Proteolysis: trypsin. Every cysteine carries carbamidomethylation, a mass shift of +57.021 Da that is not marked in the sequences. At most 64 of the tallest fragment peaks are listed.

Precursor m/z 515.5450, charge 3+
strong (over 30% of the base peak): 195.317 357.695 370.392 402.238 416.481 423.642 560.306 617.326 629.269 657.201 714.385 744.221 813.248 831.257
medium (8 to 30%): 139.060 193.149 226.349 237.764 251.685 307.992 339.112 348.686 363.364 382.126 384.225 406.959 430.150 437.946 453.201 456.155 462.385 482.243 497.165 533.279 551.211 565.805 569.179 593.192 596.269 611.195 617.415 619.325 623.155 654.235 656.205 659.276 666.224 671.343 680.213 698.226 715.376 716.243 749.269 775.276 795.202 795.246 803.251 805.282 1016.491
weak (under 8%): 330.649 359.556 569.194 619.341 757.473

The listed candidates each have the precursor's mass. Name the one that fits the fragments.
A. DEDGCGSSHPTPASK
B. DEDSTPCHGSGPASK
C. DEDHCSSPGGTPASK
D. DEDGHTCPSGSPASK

Best fit: C

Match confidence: firm, 99%
Matched peaks: 402.238 = y4, 560.306 = y6, 617.326 = y7, 714.385 = y8, 357.695 = y8++, 497.165 = b4, 657.201 = b5, 744.221 = b6, 831.257 = b7, 384.225 = y4-H2O, 348.686 = y8-H2O++, 813.248 = b7-H2O